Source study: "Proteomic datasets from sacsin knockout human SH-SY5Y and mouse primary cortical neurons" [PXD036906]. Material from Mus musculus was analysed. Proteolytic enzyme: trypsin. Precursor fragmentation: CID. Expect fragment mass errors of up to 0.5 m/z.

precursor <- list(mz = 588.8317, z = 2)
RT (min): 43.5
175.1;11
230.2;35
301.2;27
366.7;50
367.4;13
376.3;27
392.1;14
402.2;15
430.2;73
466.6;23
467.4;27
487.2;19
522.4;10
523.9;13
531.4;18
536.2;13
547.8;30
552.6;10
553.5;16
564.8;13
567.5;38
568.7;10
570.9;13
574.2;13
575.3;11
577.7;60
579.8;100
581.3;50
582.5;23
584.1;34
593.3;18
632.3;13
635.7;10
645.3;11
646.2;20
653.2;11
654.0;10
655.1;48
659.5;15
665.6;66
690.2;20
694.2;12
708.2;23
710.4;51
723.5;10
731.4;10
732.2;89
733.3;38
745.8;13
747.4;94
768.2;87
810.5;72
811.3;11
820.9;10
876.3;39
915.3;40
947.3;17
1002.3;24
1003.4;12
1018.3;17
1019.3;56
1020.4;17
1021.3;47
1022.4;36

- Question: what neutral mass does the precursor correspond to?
  1175.649 Da, which is the difference m/z − 1.00728 multiplied by 2.

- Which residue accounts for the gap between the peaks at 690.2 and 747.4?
  Taking the difference yields 57.2, in agreement with glycine (G), residue mass 57.0.

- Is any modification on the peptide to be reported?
  Yes, list a TMT 6/10/11-plex tag on the N-terminus.

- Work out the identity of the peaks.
  y1 (175.1), y5 (593.3), y6 (690.2), y7 (747.4), y8 (876.3), b1 (301.2), b2 (430.2), b3 (487.2), b4 (584.1), b5 (655.1), b6 (768.2), b7 (915.3), b8 (1002.3), y3-NH3 (392.1), a2 (402.2), precursor-H2O++ (579.8), b8 13C (1003.4)

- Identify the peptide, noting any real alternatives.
  [TMT6plex]-AEGPALFSR
Probability correct: 99%
Other possibilities: -